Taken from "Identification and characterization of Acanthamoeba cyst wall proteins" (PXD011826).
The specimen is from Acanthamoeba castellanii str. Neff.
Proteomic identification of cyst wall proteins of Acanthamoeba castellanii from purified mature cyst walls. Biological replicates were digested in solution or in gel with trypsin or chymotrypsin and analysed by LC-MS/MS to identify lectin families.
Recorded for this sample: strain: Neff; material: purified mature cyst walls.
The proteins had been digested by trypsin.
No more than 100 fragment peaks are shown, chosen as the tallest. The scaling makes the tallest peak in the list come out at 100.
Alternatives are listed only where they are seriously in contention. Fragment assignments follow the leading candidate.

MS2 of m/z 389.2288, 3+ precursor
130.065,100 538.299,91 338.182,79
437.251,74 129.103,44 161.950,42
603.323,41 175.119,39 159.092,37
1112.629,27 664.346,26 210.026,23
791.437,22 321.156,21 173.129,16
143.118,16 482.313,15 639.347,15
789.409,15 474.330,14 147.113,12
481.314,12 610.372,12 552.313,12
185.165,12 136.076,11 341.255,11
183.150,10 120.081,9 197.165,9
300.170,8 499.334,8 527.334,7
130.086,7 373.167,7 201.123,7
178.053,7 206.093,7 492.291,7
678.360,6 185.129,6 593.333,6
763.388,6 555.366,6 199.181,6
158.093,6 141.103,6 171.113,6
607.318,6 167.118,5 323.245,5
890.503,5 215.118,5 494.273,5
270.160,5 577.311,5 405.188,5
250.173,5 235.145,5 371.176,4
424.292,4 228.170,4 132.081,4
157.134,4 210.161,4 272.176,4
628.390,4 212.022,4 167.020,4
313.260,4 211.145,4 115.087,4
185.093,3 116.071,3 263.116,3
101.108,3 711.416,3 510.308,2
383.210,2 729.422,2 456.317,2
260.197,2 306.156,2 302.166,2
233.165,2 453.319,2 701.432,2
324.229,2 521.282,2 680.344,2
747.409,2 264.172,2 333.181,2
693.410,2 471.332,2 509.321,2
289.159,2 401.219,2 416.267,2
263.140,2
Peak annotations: 175.119: y(1)+; 338.182: y(2)+; 437.251: y(3)+; 538.299: y(4)+; 639.347: y(5)+; 228.170: b(2)+; 341.255: b(3)+; 527.334: b(4)+; 264.172: b(4)++; 158.093: y(1)-NH3+; 321.156: y(2)-NH3+; 210.161: b(2)-H2O+; 211.145: b(2)-NH3+; 323.245: b(3)-H2O+; 324.229: b(3)-NH3+; 509.321: b(4)-H2O+; 510.308: b(4)-NH3+; 610.372: b(5)-H2O+; 711.416: b(6)-H2O+; 101.108: a(1)+; 313.260: a(3)+; 383.210: internal LWT-H2O; 401.219: internal LWT; 136.076: imm(Y); 159.092: imm(W)
Candidates, best first: {"KVLWTTVYR": "99%"}
Modified residues: none; Calculated monoisotopic mass: 1164.6655 Da; Matched intensity: 38%; Organism: Acanthamoeba castellanii; Residues the ladder does not order: K1-V2